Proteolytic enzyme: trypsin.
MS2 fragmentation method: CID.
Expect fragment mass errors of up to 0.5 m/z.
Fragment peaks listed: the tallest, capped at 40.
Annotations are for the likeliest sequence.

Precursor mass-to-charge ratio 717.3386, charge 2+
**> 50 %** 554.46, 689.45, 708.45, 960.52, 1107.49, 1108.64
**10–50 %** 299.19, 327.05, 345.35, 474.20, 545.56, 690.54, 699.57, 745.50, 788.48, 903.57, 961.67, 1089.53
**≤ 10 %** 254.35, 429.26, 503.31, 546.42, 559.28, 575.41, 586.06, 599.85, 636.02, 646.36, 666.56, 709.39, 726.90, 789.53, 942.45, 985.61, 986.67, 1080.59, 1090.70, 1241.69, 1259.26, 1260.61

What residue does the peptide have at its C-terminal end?
That is arginine (R).

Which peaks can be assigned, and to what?
  345.35 y3
  575.41 y5
  689.45 y6
  788.48 y7
  903.57 y8
  960.52 y9
  1107.49 y10
  554.46 y10++
  636.02 y11++
  327.05 b2
  646.36 b5
  745.50 b6
  1089.53 b9
  545.56 y10-H2O++
  1241.69 b11-H2O
  299.19 a2
  503.31 a4
  474.20 b3 or y4
  942.45 b8-H2O or y9-H2O
  708.45 precursor-H2O++
  690.54 y6 isotope
  789.53 y7 isotope
  961.67 y9 isotope
  1108.64 y10 isotope

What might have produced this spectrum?
YYFGDVNTEGLR
How sure: 99%

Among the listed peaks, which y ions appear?
y3, y5, y6, y7, y8, y9, y10 and y11.

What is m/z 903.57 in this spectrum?
You are looking at y8 at m/z 903.57, which corresponds to the last 8 residues (DVNTEGLR), charge 1+.

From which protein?
Glycosyl hydrolase family 67 N-terminus (SAMN02745229_03857, A0A1M6F6W8, Butyrivibrio fibrisolvens), residues 350 to 361.